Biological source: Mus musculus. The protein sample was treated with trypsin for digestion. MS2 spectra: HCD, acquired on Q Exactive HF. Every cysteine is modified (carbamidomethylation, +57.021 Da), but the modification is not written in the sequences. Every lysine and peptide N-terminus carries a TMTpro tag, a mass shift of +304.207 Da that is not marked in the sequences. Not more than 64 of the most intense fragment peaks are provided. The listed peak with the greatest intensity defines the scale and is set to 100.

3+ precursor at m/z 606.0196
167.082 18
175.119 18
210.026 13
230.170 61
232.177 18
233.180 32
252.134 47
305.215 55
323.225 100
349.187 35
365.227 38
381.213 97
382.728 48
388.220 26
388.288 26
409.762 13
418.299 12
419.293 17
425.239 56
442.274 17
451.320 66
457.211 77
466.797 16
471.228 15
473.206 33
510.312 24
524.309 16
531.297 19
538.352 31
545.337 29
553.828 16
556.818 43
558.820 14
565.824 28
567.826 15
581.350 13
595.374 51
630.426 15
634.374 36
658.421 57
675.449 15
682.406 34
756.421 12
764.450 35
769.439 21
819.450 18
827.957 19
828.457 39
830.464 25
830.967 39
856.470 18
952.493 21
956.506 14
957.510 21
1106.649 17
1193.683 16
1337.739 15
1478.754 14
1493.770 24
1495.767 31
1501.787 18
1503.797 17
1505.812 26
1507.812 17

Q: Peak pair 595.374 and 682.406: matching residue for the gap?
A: The separation is 87.032, consistent with serine (S) at residue mass 87.032.

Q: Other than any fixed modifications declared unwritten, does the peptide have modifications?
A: No.

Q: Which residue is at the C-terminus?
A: Lysine (K)

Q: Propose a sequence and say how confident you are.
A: RTLPSTSSSGSK
Probability correct: 99%
Other candidates: none in contention

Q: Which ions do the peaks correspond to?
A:
ion	m/z
y1	451.32
b3-17	658.42
cleaved tag	305.22
y3	595.37
y4	682.41
y2	538.35
b2-17	545.34
y7	957.51
y5	769.44
y6	856.47
b7^2	524.31
b3	675.45
b8^2	567.83
b8-18^2	558.82

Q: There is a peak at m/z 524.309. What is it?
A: It is b7^2 at m/z 524.309: the first 7 residues (RTLPSTS), charge 2+.